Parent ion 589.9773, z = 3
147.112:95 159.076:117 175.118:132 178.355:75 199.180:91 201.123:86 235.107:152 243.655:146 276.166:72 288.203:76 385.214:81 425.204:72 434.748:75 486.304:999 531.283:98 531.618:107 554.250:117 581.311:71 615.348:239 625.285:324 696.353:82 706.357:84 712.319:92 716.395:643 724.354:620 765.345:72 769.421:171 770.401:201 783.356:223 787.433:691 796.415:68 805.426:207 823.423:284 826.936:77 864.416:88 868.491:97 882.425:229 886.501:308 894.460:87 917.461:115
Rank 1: ASPPTEEAVVATEPLTR
Posterior probability: 99%
Formula: C76H126N20O28; Error: +2.8 ppm; Share of listed intensity explained: 71%; Bond coverage: 10 of 16; Measured neutral mass: 1766.910 Da; Specificity: one end was not made by the enzyme; Residues the ladder does not order: A1-S2, P3-E7, P14-L15
Fragment matches:
159.076 → b2
175.118 → y1
243.655 → y4++
276.166 → y2
385.214 → y7-H2O++
425.204 → internal PPTE
434.748 → y8-H2O++
486.304 → y4
554.250 → internal PPTEE
615.348 → y5
625.285 → internal PPTEEA
712.319 → b7
716.395 → y6
765.345 → b8-H2O
769.421 → y7-H2O
770.401 → y7-NH3
783.356 → b8
787.433 → y7
796.415 → y15-H2O++
805.426 → y15++
864.416 → b9-H2O
868.491 → y8-H2O
882.425 → b9
886.501 → y8

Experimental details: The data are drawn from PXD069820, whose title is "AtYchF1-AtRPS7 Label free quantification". Sample from Arabidopsis thaliana. Recorded for this sample: material: whole seedlings; time: 11 days old. Enzyme: trypsin. Precursors were fragmented using HCD; instrument: Orbitrap Fusion Lumos.